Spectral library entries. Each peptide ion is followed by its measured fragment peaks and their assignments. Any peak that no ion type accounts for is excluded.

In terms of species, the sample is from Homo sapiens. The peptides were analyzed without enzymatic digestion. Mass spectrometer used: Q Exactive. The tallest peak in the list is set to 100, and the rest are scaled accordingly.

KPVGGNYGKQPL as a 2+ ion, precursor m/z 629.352
132.102	4	y1
186.123	1	int GK
226.119	2	int QP
226.154	4	b2
229.155	95	y2
307.213	3	b3-H2O
325.223	4	b3
339.202	8	y3-H2O
340.188	2	y3-NH3
357.212	2	y3
553.308	3	b6
716.368	7	b7
756.365	2	b8-NH3
773.393	18	b8
901.482	52	b9
916.452	2	y9-NH3
933.474	4	y9
1011.536	88	b10-H2O
1029.547	100	b10
1126.600	10	b11
1129.597	10	y11
Chance of being right: 0.99

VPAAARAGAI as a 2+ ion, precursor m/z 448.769
132.102	4	y1
141.102	6	int PA-CO
169.097	8	int PA
169.133	5	a2
197.128	4	b2
240.134	2	int PAA
383.223	1	b9(2+)
487.299	1	y5
558.336	8	y6
629.372	28	y7
700.409	51	y8
765.431	2	b9
797.464	100	y9
Chance of being right: 0.99

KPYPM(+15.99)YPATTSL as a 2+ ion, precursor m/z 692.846
132.102	26	y1
136.075	17	immonium Y
141.102	21	int PA-CO
161.092	13	int TS-CO
169.097	14	int PA
171.076	13	int TS-H2O
189.087	23	int TS
201.124	12	y2-H2O
219.134	84	y2
226.155	11	b2
245.095	8	int PM(+15.99)
320.182	12	y3
389.217	16	b3
408.156	14	int YPM(+15.99)
574.772	14	b10-H2O(2+)
589.315	11	y6
618.295	12	b11-H2O(2+)
633.303	19	b5
684.339	12	precursor-NH3(2+)
732.369	15	b6-CH4SO
796.367	66	b6
964.459	69	b8
1001.505	19	b9-CH4SO
1047.493	26	b9-H2O
1065.510	100	b9
1102.551	25	b10-CH4SO
1148.545	10	b10-H2O
1166.553	31	b10
Chance of being right: 0.99

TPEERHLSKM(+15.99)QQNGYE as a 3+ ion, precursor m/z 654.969
130.050	9	y1-H2O
136.075	43	immonium Y
148.060	43	y1
171.112	8	a2
193.097	7	int GY-CO
199.107	6	b2
221.092	5	int GY
311.123	22	y2
328.149	3	b3
335.135	5	int NGY
432.224	4	b7(2+)
613.296	8	b5
732.358	4	b12-H2O(2+)
750.353	23	b6
817.888	6	b14-H2O(2+)
863.434	15	b7
899.427	5	b15-H2O(2+)
922.917	3	y15-NH3(2+)
950.470	4	b8
1100.471	3	y9
1353.654	9	b11
1481.714	33	b12
1595.757	23	b13
1617.751	35	y13-H2O
1635.752	84	y13
1652.776	100	b14
1700.800	17	y14-CH4SO
1751.838	10	b15-CH4SO
1764.789	26	y14
1787.849	80	a15
1798.829	30	b15-NH3
1815.840	39	b15
1843.827	21	y15-H2O
1861.857	60	y15
Chance of being right: 0.99